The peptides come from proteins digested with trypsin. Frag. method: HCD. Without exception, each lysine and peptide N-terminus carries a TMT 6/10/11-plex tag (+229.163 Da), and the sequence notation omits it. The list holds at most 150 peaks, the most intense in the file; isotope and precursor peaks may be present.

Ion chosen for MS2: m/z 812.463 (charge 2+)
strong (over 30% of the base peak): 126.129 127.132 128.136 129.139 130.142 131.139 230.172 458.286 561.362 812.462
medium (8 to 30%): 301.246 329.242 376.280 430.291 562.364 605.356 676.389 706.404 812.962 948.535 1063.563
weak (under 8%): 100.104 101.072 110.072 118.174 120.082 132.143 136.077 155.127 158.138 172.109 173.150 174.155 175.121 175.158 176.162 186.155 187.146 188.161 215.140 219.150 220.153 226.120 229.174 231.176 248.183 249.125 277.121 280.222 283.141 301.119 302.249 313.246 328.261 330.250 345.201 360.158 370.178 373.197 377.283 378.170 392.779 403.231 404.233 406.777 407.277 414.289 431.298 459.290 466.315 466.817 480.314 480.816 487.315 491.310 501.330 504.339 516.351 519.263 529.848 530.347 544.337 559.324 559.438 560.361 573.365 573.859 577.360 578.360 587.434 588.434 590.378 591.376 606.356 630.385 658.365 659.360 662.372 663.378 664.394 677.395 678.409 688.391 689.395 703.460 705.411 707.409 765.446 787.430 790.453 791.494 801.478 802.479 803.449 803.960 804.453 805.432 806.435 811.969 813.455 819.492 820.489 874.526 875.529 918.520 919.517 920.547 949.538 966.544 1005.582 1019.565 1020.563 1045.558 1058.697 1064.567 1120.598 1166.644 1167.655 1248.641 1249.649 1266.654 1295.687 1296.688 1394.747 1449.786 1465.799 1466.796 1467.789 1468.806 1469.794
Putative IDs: {"VEFTIEN(deam)GQK": "very strong"}
Mods: deamidation on N7 | Monoisotopic mass: 1622.8921 Da | Bonds covered: 9 of 9 | Measured neutral mass: 1622.911 Da
What each peak is: 101.07 = imm(Q), 120.08 = imm(F), 126.13 = reporter ion, 127.13 = reporter ion, 128.14 = reporter ion, 129.14 = reporter ion, 130.14 = reporter ion, 131.14 = reporter ion, 132.14 = reporter ion isotope, 187.15 = TI-CO internal, 215.14 = TI internal, 230.17 = cleaved tag, 231.18 = cleaved tag isotope, 249.13 = FT internal, 277.12 = EF internal, 301.12 = N(deam)GQ internal, 301.25 = a1+, 302.25 = a1+ isotope, 329.24 = b1+, 360.16 = EFT-H2O internal, 376.28 = y1+, 377.28 = y1+ isotope, 378.17 = EFT internal, 430.29 = a2+, 431.30 = a2+ isotope, 458.29 = b2+, 459.29 = b2+ isotope, 487.32 = y2-NH3+, 504.34 = y2+, 544.34 = y3-NH3+, 561.36 = y3+, 562.36 = y3+ isotope, 577.36 = a3+, 578.36 = a3+ isotope, 605.36 = b3+, 606.36 = b3+ isotope, 659.36 = y4-NH3+, 676.39 = y4+, 677.40 = y4+ isotope, 678.41 = a4+, 688.39 = b4-H2O+, 689.40 = b4-H2O+ isotope, 706.40 = b4+, 707.41 = b4+ isotope, 787.43 = y5-H2O+, 791.49 = a5+, 801.48 = b5-H2O+, 802.48 = b5-H2O+ isotope, 803.45 = precursor-H2O++, 805.43 = y5+, 806.44 = y5+ isotope, 812.46 = precursor++, 812.96 = precursor++ isotope, 819.49 = b5+, 820.49 = b5+ isotope, 918.52 = y6+, 919.52 = y6+ isotope, 948.54 = b6+, 949.54 = b6+ isotope, 1019.57 = y7+, 1020.56 = y7+ isotope, 1045.56 = b7-H2O+, 1063.56 = b7+, 1064.57 = b7+ isotope, 1166.64 = y8+, 1167.66 = y8+ isotope, 1248.64 = b9+, 1249.65 = b9+ isotope, 1295.69 = y9+, 1296.69 = y9+ isotope